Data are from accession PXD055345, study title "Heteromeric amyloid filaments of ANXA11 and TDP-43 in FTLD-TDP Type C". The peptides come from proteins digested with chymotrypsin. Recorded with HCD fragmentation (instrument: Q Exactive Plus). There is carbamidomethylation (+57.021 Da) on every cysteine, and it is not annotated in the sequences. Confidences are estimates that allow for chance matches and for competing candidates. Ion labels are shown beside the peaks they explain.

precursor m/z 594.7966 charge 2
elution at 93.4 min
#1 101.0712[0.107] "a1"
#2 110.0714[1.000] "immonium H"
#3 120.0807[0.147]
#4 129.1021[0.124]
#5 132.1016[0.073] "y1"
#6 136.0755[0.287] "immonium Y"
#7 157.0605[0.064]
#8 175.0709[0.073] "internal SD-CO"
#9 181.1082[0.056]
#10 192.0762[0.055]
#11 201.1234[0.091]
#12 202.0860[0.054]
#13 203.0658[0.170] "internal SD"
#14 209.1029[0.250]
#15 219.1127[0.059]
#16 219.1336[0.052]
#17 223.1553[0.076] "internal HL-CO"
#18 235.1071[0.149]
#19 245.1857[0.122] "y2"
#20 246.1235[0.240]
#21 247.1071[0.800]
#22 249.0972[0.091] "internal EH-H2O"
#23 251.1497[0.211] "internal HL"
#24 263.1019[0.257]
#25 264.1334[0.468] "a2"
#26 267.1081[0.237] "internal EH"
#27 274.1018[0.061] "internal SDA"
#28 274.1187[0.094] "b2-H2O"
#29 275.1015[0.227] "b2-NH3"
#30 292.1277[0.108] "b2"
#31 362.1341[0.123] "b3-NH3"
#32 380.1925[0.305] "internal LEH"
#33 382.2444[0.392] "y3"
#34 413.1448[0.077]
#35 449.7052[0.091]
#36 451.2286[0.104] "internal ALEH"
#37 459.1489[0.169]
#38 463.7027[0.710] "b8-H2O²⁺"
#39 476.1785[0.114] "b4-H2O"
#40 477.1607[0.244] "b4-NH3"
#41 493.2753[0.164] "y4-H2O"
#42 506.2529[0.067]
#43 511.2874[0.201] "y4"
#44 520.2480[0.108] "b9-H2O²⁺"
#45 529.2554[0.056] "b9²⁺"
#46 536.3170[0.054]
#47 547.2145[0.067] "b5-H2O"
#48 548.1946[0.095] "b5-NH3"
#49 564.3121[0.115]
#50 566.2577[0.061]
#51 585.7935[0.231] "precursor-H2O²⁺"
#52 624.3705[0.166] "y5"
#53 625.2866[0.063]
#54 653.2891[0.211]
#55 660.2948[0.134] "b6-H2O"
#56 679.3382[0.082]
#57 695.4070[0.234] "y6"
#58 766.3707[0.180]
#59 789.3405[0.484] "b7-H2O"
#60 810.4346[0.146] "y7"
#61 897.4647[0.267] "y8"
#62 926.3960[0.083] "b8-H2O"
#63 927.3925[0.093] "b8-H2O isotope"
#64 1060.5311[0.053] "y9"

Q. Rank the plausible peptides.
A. {"QYSDALEHLL": 0.99}

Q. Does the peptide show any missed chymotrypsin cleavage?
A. 3 found, after Y2, L6 and L9.